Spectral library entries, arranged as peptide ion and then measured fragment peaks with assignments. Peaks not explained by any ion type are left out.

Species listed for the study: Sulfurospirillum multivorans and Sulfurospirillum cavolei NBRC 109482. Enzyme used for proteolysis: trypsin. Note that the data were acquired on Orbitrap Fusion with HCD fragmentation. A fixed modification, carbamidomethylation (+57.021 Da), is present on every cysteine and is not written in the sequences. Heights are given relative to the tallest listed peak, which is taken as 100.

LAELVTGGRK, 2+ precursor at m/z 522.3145
129.1022 3% [y_1-18]
130.0862 1% [y_1-17]
147.1128 2% [y_1]
157.1335 31% [a_2]
173.0920 2% [int. AE-28]
173.1284 4% [int. VT-28]
185.1285 54% [b_2]
185.1647 3% [int. LV-28]
201.0869 8% [int. AE]
201.1233 2% [int. VT]
213.1597 3% [int. LV]
215.1389 7% [int. EL-28]
225.1232 2% [int. EL-18]
243.1339 10% [int. EL]
259.6557 2% [y_5^2]
286.1760 4% [a_3]
296.1602 1% [b_3-18]
309.1900 4% [y_6^2]
314.1710 68% [b_3]
324.1917 2% [int. ELV-18]
342.2021 3% [int. ELV]
356.7266 1% [y_7-18^2]
360.2352 3% [y_3]
365.7320 9% [y_7^2]
372.1990 2% [int. TGGR]
399.2600 8% [a_4]
400.2304 1% [y_4-17]
413.2395 9% [int. AELV]
417.2569 27% [y_4]
421.2482 17% [y_8-18^2]
427.2551 20% [b_4]
430.2534 22% [y_8^2]
465.7720 23% [y_9^2]
498.3288 4% [a_5]
500.2930 2% [y_5-18]
501.2782 3% [y_5-17]
513.3093 4% [prec-18^2]
518.3048 100% [y_5]
526.3238 4% [b_5]
599.3617 2% [y_6-18]
600.3455 2% [y_6-17]
617.3734 83% [y_6]
713.4308 2% [y_7-17]
730.4577 47% [y_7]
841.4930 4% [y_8-18]
842.4698 4% [y_8-17]
859.5002 43% [y_8]
897.5154 2% [b_9]
930.5376 17% [y_9]
How sure: very high

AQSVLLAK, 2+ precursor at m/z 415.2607
129.1025 42% [y_1-18]
130.0865 21% [y_1-17]
147.1130 49% [y_1]
157.1338 7% [int. LA-28]
159.1130 10% [int. SV-28]
172.1083 8% [a_2]
183.0768 77% [b_2-17]
185.1287 5% [int. LA]
185.1651 3% [int. VL-28]
187.1080 38% [int. SV]
199.1808 7% [int. LL-28]
200.1033 61% [b_2]
200.1395 10% [y_2-18]
201.1236 5% [y_2-17]
213.1600 7% [int. VL]
218.1501 67% [y_2]
227.1757 11% [int. LL]
269.1247 7% [b_3-18]
270.1088 3% [b_3-17]
282.1815 6% [int. SVL-18]
287.1353 6% [b_3]
298.2129 6% [int. LLA]
300.1921 87% [int. SVL]
326.2442 4% [int. VLL]
331.2344 57% [y_3]
370.7373 23% [y_7-18^2]
371.2293 7% [y_7-17^2]
413.2765 20% [int. SVLL]
444.3189 43% [y_4]
543.3878 16% [y_5]
594.3629 3% [b_6-18]
612.4092 3% [y_6-18]
630.4201 100% [y_6]
741.4523 29% [y_7-17]
758.4794 3% [y_7]
How sure: very high

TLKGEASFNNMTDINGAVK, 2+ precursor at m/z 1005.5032
120.0807 3% [immonium F]
129.1022 100% [y_1-18]
130.0862 6% [y_1-17]
147.1128 20% [y_1]
172.0715 5% [int. NG]
187.1441 22% [a_2]
215.1390 8% [b_2]
228.1340 4% [int. IN]
242.1863 5% [int. LK]
243.1086 5% [int. NGA]
246.1811 16% [y_2]
285.1555 12% [int. ING]
315.1661 8% [int. KGE]
317.2180 6% [y_3]
343.2339 4% [b_3]
374.2397 39% [y_4]
386.2029 13% [int. KGEA]
400.2551 13% [b_4]
488.2828 23% [y_5]
501.3032 4% [a_5]
529.2986 17% [b_5]
600.3356 16% [b_6]
601.3667 24% [y_6]
669.3587 4% [b_7-18]
687.3679 7% [b_7]
716.3947 11% [y_7]
817.4425 16% [y_8]
834.4348 8% [b_8]
889.9272 6% [y_17-17^2]
890.4241 8% [y_17-17^2 isotope]
898.4365 47% [y_17^2]
948.4813 17% [b_9]
954.9772 5% [y_18^2]
996.5031 8% [prec-18^2]
996.9972 20% [prec-17^2]
1062.5240 17% [b_10]
1176.5682 19% [y_11]
1193.5613 4% [b_11]
1323.6375 14% [y_12]
1409.6384 7% [b_13]
1410.6650 21% [y_13]
1481.7076 14% [y_14]
1610.7485 4% [y_15]
1650.7521 7% [y_16-17]
1667.7690 23% [y_16]
How sure: very high

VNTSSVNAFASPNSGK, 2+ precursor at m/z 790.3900
129.1022 36% [y_1-18]
130.0862 10% [y_1-17]
147.1127 18% [y_1]
186.1236 12% [a_2]
197.0920 13% [b_2-17]
204.1341 15% [y_2]
212.1028 6% [int. PN]
214.1185 68% [b_2]
216.0977 20% [int. NT]
256.1291 6% [int. ASP]
291.1660 22% [y_3]
297.1555 11% [b_3-18]
315.1662 30% [b_3]
384.1878 13% [b_4-18]
471.2198 20% [b_5-18]
484.2531 6% [y_5-18]
485.2358 14% [y_5-17]
489.2314 6% [b_5]
502.2622 100% [y_5]
570.2898 6% [b_6-18]
572.2690 7% [y_6-17]
589.2944 71% [y_6]
660.3314 56% [y_7]
755.3744 6% [b_8-18]
773.3801 9% [b_8]
781.8813 6% [prec-17^2]
807.4001 64% [y_8]
878.4376 43% [y_9]
975.4505 9% [y_10-17]
992.4804 57% [y_10]
1091.5482 21% [y_11]
1092.5419 24% [y_11 isotope]
1178.5800 28% [y_12]
1265.6143 21% [y_13]
1366.6560 13% [y_14]
How sure: very high